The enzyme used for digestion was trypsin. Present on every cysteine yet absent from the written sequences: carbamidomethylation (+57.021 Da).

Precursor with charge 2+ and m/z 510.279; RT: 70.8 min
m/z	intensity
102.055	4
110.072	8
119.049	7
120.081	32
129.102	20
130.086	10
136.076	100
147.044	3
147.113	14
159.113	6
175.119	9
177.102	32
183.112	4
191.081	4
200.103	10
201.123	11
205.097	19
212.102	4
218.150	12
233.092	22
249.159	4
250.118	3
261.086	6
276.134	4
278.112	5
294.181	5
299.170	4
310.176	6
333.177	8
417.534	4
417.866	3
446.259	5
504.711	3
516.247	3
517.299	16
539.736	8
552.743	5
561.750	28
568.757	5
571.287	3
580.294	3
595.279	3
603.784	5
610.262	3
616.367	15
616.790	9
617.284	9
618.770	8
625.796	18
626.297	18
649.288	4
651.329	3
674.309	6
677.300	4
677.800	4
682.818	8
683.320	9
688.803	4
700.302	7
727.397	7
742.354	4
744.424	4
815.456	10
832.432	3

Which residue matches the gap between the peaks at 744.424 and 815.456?
They sit 71.032 apart, and that matches alanine (A) (residue mass 71.037).

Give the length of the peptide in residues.
Length: 10 residues.

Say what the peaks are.
Imm-F: 120.081
y1-H2O: 129.102
y1-NH3: 130.086
y1: 147.113
a2: 177.102
y2-NH3: 201.123
b2: 205.097
y2: 218.150
b3: 276.134
int AQV: 299.170
y3: 333.177
y4: 446.259
y5: 517.299
y6: 616.367
y7-NH3: 727.397
y7: 744.424
y8: 815.456

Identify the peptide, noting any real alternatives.
#1 GFAQVAIDAK [0.99]

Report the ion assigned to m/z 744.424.
Peak at m/z 744.424, assigned y7: the last 7 residues (QVAIDAK), charge 1+.

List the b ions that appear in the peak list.
b2 and b3.